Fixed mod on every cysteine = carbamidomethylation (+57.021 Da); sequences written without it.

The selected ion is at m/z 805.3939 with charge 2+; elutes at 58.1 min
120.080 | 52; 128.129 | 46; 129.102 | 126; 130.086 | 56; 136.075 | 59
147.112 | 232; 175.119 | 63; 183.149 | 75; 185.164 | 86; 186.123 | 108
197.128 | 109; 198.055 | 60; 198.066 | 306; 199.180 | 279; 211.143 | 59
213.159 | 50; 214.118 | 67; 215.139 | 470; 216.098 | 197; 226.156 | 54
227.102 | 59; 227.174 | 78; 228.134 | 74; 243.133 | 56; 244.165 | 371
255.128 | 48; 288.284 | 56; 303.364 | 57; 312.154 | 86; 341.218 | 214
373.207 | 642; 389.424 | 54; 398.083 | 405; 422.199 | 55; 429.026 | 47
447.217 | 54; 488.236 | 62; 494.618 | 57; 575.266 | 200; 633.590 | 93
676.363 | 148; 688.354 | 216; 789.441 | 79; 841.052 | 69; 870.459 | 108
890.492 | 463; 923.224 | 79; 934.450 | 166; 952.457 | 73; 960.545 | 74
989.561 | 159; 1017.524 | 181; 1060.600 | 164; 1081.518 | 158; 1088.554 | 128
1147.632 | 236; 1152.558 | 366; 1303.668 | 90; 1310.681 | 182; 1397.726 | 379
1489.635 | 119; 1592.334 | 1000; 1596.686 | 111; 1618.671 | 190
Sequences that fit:
- EISQAFM(+15.99)VLSDPEK, 0.98
Modified residues: oxidation on M7
Mass error: +1.7 ppm
Bonds covered: 9 of 13
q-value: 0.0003
From protein: Putative hsp40, subfamily A, members 1,2,4 (G4V805)
Location: 47-60
Precursor neutral mass: 1608.773 Da
Fragment assignments:
147.11	y1
373.21	y3
488.24	y4
575.27	y5
688.35	y6
934.45	y8
1081.52	y9
1152.56	y10
243.13	b2
129.10	y1-H2O
130.09	y1-NH3
870.46	y8-CH4SO
1017.52	y9-CH4SO
1088.55	y10-CH4SO
312.15	b3-H2O
215.14	a2
120.08	immonium F

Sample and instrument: Sampled organism(s): Schistosoma mansoni. The sample: material: esophageal fragment of adult worm; time: adult, 45 days after mouse infection. Digested with trypsin. MS instrument: Q Exactive HF.